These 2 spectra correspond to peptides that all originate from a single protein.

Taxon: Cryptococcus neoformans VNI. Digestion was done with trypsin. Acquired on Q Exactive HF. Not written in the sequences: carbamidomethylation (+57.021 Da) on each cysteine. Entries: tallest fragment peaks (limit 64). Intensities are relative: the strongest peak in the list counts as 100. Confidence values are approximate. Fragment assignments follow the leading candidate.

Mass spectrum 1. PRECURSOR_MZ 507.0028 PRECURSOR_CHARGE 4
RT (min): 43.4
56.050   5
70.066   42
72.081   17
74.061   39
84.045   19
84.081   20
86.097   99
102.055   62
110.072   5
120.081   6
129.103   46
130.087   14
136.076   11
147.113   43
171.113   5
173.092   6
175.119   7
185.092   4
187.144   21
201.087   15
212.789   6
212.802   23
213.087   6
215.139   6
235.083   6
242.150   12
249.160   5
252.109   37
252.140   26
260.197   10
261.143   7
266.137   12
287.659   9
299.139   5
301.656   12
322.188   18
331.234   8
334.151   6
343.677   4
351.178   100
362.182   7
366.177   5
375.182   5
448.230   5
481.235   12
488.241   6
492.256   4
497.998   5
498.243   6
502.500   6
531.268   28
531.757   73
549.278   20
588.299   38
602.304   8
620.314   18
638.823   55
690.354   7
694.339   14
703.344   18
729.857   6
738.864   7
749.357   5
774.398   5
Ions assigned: immonium P (70.07), immonium V (72.08), y1++ (74.06), immonium E-H2O (84.05), immonium K-NH3 (84.08), immonium L/I (86.10), immonium E (102.06), immonium H (110.07), y1-H2O (129.10), y1-NH3 (130.09), y1 (147.11), internal TA (173.09), internal TI-CO (187.14), internal AE (201.09), internal TI (215.14), b2-NH3 (235.08), b2 (252.11), y2 (260.20), b5-H2O++ (266.14), b6-H2O++ (301.66), y3 (331.23), b3-NH3 (334.15), b3 (351.18), b7-H2O++ (366.18), b7++ (375.18), b4 (448.23), y8++ (488.24), prec-H2O++++ (502.50), b5-H2O (531.27), y9++ (531.76), b5 (549.28), y10++ (588.30), b6-H2O (602.30), b6 (620.31), y11++ (638.82), y12-H2O++ (694.34), y12++ (703.34), y13-H2O++ (729.86), y13++ (738.86), b7 (749.36)
Peptide matches:
- NHVPTAETISDRDEEALK 99%

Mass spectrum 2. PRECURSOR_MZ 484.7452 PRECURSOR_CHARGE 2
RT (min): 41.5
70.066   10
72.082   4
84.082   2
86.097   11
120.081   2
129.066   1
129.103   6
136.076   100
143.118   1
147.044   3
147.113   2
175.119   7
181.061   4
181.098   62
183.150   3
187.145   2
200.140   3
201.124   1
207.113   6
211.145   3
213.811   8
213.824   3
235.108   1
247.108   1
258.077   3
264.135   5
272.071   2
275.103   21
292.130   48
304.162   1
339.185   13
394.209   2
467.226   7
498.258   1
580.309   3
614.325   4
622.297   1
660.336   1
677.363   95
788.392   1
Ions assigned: immonium P (70.07), immonium L/I (86.10), immonium Y (136.08), y1 (175.12), internal PL-CO (183.15), internal PL (211.15), a2 (264.14), b2-NH3 (275.10), b2 (292.13), y2 (304.16), y5++ (339.19), y6-H2O++ (394.21), y3 (467.23), y4 (580.31), y5-NH3 (660.34), y5 (677.36), y6-NH3 (788.39)
Peptide matches:
- YQPLYER 99%

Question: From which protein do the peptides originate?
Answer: Nucleosome assembly protein 1-like 1 (CNAG_02091, J9VML6).

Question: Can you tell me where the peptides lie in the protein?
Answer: YQPLYER (137-143), NHVPTAETISDRDEEALK (203-220).

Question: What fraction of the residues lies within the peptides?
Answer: covered=25; length=399 residues; coverage=6%